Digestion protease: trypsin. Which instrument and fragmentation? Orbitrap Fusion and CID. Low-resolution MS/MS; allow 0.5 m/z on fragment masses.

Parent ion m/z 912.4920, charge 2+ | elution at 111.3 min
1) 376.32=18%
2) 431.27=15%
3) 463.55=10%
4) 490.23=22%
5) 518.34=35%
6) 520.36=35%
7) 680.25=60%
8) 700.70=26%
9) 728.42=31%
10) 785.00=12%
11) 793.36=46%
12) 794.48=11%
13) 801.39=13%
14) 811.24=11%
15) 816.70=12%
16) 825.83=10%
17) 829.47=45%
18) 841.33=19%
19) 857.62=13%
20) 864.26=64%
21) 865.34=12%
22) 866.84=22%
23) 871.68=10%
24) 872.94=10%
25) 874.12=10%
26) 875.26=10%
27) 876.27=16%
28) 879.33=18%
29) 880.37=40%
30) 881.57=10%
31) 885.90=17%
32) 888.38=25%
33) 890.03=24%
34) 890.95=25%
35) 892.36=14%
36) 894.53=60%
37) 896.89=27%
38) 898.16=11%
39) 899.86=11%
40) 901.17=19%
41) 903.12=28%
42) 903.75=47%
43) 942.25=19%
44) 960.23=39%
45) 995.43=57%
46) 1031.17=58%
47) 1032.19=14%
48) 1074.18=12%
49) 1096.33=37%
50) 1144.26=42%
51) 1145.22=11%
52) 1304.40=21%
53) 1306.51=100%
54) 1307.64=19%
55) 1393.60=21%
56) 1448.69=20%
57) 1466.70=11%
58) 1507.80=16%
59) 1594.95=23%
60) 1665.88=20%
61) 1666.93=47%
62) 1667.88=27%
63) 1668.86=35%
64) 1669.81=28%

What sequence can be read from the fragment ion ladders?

The 2+ precursor ion, m/z 912.4920, has neutral mass 1822.969 Da.

Reading the y ions from the C-terminus, with water plus a proton (19.018) as the start:
y1 376.32: +357.30 = K(+229.16)
y3 520.36: +144.04 = a gap consistent with G + S
y4 680.25: +159.89 = C(+57.02)
y5 793.36: +113.11 = L/I
y6 864.26: +70.90 = A
y7 995.43: +131.17 = M
y8 1096.33: +100.90 = T
y10 1306.51: +210.18 = a gap consistent with L/I + P
y11 1393.60: +87.09 = S
y12 1507.80: +114.20 = N
Mass difference, last y ion to MH+: 316.18 = S with the terminal +229.16

b fragments, read from the N-terminus, starting with one proton (1.007):
b2 431.27: +430.26 = a gap consistent with N + S, after taking off the terminal +229.16
b3 518.34: +87.07 = S
b5 728.42: +210.08 = a gap consistent with L/I + P
b6 829.47: +101.05 = T
b7 960.23: +130.76 = M
b(n) 1304.40: +344.17 = residues left unassigned
b(n) 1448.69: +144.29 = a gap consistent with G + S
Between the last b ion and the whole peptide (MH+ - H2O): 357.28 = K(+229.16)

That gives [TMT6plex]-SNS<210.08>TMALC[Carbamidomethyl]<144.29>K[TMT6plex]; these steps do not settle the rest. L is written for L/I.

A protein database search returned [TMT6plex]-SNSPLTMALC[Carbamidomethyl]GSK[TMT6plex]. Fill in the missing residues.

- PL: calculated 210.137, observed 210.08
- GS: calculated 144.053, observed 144.29
The peptide's calculated mass is 1822.969 Da.

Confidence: very high
Peaks accounted for: 1306.51 [y10] | 864.26 [y6] | 680.25 [y4] | 995.43 [y7] | 903.75 [prec-H2O²⁺] | 793.36 [y5] | 829.47 [b6] | 960.23 [b7] | 1096.33 [y8] | 520.36 [y3] | 518.34 [b3] | 728.42 [b5] | 490.23 [a3] | 1304.40 [b10] | 1393.60 [y11] | 1448.69 [b12] | 942.25 [b7-H2O] | 1307.64 [y10 iso1] | 376.32 [y1] | 1507.80 [y12] | 431.27 [b2] | 801.39 [a6] | 865.34 [y6 iso1] | 794.48 [y5 iso1] | 811.24 [b6-H2O]